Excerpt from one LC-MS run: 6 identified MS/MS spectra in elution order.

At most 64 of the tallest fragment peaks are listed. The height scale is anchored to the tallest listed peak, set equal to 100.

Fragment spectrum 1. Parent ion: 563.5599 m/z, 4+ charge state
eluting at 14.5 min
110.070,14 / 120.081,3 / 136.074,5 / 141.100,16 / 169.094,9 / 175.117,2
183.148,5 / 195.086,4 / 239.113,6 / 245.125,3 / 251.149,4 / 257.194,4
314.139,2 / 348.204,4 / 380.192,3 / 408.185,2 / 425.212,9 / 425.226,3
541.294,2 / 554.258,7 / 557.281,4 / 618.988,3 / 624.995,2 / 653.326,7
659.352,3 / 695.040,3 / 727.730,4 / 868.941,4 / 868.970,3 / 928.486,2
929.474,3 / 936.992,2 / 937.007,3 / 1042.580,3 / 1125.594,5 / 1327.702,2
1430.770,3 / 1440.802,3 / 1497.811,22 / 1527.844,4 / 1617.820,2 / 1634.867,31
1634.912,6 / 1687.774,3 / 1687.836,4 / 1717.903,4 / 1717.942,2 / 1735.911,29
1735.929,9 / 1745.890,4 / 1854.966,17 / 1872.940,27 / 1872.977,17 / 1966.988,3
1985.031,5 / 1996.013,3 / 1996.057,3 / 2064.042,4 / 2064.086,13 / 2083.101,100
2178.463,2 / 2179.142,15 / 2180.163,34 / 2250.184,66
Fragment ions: 175.117 y1, 425.212 y3, 554.258 y4, 653.326 y5, 929.474 y7, 1327.702 y10, 1440.802 y11, 1497.811 y12, 1634.867 y13, 1735.911 y14, 1872.977 y15, 936.992 y15++, 624.995 y15+++, 2083.101 y17, 695.040 y17+++, 2180.163 y18, 169.094 b2, 245.125 y2-NH3, 408.185 y3-NH3, 1617.820 y13-NH3, 1717.903 y14-H2O, 1854.966 y15-H2O, 928.486 y15-NH3++, 141.100 a2, 195.086 int(HG), 239.113 int(HT), 251.149 int(IH), 348.204 int(PIH), 110.070 immonium H, 136.074 immonium Y
Best match: APPIHTHGLIREYIVEYSR
Confidence: 0.99
Other possibilities: -

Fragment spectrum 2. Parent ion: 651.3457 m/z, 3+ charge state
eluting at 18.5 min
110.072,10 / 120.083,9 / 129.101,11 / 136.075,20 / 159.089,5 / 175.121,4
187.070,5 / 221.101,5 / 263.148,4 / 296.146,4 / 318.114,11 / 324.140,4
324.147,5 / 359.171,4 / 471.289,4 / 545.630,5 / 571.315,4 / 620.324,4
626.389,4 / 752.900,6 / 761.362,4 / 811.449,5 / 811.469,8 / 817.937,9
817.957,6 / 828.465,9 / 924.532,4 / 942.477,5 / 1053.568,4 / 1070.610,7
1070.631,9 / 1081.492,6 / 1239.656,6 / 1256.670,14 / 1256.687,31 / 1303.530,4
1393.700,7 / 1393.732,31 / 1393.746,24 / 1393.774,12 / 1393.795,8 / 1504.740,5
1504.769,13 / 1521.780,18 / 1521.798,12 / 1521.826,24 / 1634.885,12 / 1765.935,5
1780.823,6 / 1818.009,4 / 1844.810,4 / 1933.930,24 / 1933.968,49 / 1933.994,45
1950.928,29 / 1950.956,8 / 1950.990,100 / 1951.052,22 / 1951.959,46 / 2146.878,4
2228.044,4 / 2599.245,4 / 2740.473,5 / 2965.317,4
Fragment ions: 175.121 y1, 828.465 y7, 471.289 y8++, 1070.610 y9, 1256.687 y10, 1393.746 y11, 1521.798 y12, 1634.885 y13, 817.957 y13++, 545.630 y13+++, 1765.935 y14, 187.070 b2, 318.114 b3, 626.389 y5-NH3, 811.449 y7-NH3, 924.532 y8-NH3, 1053.568 y9-NH3, 1239.656 y10-NH3, 620.324 y10-NH3++, 1504.769 y12-NH3, 752.900 y12-NH3++, 110.072 immonium H, 159.089 immonium W
Best match: EGMLQHWELGQALRQR
Confidence: 0.99
Other possibilities: -

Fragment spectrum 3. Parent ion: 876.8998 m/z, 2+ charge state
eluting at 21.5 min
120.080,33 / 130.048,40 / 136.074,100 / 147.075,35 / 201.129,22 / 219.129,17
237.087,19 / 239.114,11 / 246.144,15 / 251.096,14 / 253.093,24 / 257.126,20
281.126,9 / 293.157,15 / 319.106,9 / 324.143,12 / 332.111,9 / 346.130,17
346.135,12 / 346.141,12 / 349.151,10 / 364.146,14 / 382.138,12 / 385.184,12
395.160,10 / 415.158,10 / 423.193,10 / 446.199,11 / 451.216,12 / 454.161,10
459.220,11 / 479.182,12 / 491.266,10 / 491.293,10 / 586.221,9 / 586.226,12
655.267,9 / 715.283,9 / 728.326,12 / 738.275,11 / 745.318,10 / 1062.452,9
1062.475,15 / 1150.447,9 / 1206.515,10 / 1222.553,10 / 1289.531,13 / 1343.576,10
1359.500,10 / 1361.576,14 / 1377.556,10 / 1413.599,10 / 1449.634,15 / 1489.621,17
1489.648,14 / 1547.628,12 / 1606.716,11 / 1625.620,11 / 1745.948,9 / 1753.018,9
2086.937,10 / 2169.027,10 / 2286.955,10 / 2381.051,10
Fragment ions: 147.075 y1, 246.144 y2, 364.146 b3, 1062.452 b9, 1606.716 b14, 130.048 y1-NH3, 346.141 b3-H2O, 459.220 b4-H2O, 1361.576 b12-H2O, 1489.621 b13-H2O, 745.318 b13-H2O++, 332.111 int(DES), 382.138 int(HDE), 120.080 immonium F
Best match: ESFLEGFHDESTQVQ
Confidence: 0.90
Other possibilities: -

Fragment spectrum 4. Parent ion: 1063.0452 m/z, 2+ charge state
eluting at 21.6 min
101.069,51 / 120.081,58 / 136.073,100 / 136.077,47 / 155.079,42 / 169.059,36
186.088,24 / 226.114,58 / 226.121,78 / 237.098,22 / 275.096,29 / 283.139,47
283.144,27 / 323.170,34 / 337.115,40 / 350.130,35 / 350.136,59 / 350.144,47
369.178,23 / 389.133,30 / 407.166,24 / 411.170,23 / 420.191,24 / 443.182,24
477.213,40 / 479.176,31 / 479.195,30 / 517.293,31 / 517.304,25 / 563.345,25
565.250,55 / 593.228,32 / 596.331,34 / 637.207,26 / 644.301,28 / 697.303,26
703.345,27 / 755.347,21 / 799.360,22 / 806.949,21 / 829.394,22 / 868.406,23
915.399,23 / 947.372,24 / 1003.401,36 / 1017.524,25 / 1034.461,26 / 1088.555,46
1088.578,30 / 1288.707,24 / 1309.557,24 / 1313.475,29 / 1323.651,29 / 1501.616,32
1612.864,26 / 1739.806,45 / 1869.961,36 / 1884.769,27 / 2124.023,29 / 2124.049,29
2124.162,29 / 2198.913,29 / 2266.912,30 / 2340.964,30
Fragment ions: 517.293 y5, 703.345 y7, 1017.524 y9, 1088.578 y10, 1288.707 y12, 1612.864 y16, 806.949 y16++, 350.136 b3, 120.081 immonium F, 136.077 immonium Y
Best match: SDFYPGAVTVAWKADSSPVK
Confidence: 0.90
Other possibilities: -

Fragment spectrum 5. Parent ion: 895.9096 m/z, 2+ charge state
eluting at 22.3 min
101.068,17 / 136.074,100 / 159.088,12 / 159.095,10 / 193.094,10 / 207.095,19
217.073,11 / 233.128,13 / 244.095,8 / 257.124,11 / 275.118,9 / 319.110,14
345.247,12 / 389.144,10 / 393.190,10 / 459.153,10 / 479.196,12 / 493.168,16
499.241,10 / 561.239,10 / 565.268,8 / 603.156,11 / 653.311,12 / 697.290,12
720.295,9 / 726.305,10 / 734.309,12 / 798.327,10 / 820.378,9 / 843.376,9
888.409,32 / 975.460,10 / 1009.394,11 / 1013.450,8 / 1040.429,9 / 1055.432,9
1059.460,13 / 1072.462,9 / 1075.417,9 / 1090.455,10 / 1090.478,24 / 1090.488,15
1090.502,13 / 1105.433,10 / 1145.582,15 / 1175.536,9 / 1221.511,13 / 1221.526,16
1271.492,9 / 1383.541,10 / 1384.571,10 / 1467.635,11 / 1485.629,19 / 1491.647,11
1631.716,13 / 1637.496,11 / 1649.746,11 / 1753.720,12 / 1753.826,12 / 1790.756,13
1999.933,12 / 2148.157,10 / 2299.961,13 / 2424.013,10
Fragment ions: 207.095 y2, 888.409 b7, 975.460 b8, 1090.478 b9, 1221.511 b10, 1384.571 b11, 1485.629 b12, 843.376 b14++, 798.327 y7-H2O, 1072.462 b9-H2O, 1467.635 b12-H2O, 734.309 b12-H2O++, 389.144 int(WSD), 136.074 immonium Y
Best match: KSEVEEWSDMYTVTS
Confidence: 0.99
Other possibilities: -

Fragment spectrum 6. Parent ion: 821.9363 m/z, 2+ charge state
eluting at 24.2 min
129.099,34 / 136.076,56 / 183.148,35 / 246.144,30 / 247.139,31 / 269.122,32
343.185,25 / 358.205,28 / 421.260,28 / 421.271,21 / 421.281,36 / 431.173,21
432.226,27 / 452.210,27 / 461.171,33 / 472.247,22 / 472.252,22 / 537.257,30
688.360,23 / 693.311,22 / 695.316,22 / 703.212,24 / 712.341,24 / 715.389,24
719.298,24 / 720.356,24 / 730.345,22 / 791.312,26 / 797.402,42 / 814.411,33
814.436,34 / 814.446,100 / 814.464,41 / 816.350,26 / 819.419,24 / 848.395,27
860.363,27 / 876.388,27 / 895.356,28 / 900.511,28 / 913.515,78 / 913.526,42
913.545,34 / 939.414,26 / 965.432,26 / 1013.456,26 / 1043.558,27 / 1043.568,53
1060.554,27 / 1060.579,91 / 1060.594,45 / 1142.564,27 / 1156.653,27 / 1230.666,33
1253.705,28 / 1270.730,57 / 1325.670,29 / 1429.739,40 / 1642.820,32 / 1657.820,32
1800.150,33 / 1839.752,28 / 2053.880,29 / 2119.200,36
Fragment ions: 246.144 y2, 472.247 y4, 715.389 y6, 814.446 y7, 913.515 y8, 1060.579 y9, 1270.730 y11, 730.345 b6, 797.402 y7-NH3, 1043.558 y9-NH3, 1156.653 y10-NH3, 1253.705 y11-NH3, 712.341 b6-H2O, 472.252 int(NPIF)
Best match: EENPIFVVSREPLN
Confidence: 0.99
Other possibilities: -

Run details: Biological source: Homo sapiens. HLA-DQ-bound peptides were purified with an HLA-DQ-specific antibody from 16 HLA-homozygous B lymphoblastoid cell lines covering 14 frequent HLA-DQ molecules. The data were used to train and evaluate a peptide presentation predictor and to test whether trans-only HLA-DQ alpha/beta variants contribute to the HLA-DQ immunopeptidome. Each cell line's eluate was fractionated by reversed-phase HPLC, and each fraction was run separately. Recorded for this sample: run type: fraction series; strain: IHW09061; material: HLA-homozygous B lymphoblastoid cells; medium: RPMI with 15% fetal bovine serum and sodium pyruvate; extract: HLA-DQ-bound peptides (SPVL3 antibody affinity eluate); fraction: RP-HPLC fraction 22. Was there a digestion step? No, the peptides were measured without protease treatment. The mass spectrometer was TripleTOF 5600.